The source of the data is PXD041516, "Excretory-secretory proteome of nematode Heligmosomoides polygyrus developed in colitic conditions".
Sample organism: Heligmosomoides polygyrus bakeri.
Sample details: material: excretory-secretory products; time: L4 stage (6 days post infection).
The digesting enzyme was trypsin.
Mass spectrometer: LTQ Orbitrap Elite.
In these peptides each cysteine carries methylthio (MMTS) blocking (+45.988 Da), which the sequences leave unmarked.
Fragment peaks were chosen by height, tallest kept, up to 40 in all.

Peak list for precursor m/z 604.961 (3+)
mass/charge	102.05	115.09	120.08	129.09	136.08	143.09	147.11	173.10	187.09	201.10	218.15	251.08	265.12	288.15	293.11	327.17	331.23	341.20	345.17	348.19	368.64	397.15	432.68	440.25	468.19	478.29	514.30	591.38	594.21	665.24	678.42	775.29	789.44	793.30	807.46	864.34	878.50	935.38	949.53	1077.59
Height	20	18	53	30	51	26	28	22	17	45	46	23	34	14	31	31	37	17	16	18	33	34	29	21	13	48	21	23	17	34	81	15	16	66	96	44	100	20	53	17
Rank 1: YEGEDAAGAAAESLFIAK
Posterior probability: 99%
Calculated mass: 1811.8578 Da; Share of listed intensity explained: 62%; Backbone bonds with an ion: 11 of 17; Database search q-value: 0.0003; Source protein: Fructose-bisphosphate aldolase (HPBE_LOCUS19354, A0A3P8F538); Taxon: Heligmosomoides polygyrus; Measured neutral mass: 1811.861 Da; Order not fixed by the main ion series: Y1-E2, G3-A6, L14-F15, A17-K18
Marked peaks:
218.15 → y_2
331.23 → y_3
591.38 → y_5
678.42 → y_6
807.46 → y_7
878.50 → y_8
949.53 → y_9
1077.59 → y_11
293.11 → b_2
665.24 → b_6
793.30 → b_8
864.34 → b_9
935.38 → b_10
775.29 → b_8-18
265.12 → a_2
348.19 → int. SLF
102.05 → E immonium
120.08 → F immonium
136.08 → Y immonium